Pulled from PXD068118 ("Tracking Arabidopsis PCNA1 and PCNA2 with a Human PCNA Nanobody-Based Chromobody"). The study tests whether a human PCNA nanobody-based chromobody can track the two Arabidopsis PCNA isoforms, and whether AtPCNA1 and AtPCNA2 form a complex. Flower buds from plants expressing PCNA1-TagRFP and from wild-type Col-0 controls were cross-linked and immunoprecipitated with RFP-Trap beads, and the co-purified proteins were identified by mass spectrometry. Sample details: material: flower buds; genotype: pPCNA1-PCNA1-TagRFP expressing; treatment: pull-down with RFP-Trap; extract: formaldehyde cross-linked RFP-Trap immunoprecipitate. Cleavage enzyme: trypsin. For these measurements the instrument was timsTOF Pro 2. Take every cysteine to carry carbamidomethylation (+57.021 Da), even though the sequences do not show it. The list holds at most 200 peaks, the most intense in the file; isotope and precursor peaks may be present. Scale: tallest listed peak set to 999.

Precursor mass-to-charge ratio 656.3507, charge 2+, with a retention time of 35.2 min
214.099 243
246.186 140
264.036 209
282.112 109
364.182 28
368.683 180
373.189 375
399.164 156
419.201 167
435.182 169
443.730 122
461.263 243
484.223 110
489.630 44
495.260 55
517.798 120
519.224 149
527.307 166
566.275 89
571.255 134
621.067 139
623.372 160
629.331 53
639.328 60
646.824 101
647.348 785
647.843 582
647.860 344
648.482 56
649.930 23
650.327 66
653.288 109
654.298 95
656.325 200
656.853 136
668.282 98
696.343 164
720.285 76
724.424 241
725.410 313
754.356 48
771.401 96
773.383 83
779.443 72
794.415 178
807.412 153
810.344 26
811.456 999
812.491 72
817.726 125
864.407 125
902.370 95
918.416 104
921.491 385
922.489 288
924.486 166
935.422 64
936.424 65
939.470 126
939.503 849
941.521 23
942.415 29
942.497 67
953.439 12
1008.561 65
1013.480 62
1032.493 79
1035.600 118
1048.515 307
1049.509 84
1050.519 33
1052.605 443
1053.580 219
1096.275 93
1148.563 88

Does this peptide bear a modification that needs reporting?
No, nothing to report.

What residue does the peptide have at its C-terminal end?
K = lysine.

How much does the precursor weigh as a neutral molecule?
Multiplying (m/z − 1.00728) by 2 gives a neutral mass of 1310.687 Da.

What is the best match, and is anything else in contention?
QMLQSTTYIVK (confidence 99%)

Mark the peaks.
246.186 is y2 +VK | 623.372 is y5 +TYI | 724.424 is y6 +T | 811.456 is y7 +S | 939.503 is y8 +Q | 1052.605 is y9 +L | 373.189 is b3 +QML | 953.439 is b8 | 794.415 is y7-NH3 | 921.491 is y8-H2O | 461.263 is y8-H2O(2+) | 517.798 is y9-H2O(2+) | 484.223 is b4-NH3 | 571.255 is b5-NH3 | 935.422 is b8-H2O | 936.424 is b8-NH3 | 1048.515 is b9-H2O | 1148.563 is b10-NH3 | 647.348 is prec-H2O(2+) | 922.489 is y8-H2O+i | 1049.509 is b9-H2O+i | 1050.519 is b9-H2O+2i

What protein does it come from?
Eukaryotic aspartyl protease family protein (MOJ9.20, F4K5B9), residues 108 to 118 (other genes whose proteins hold it: 2).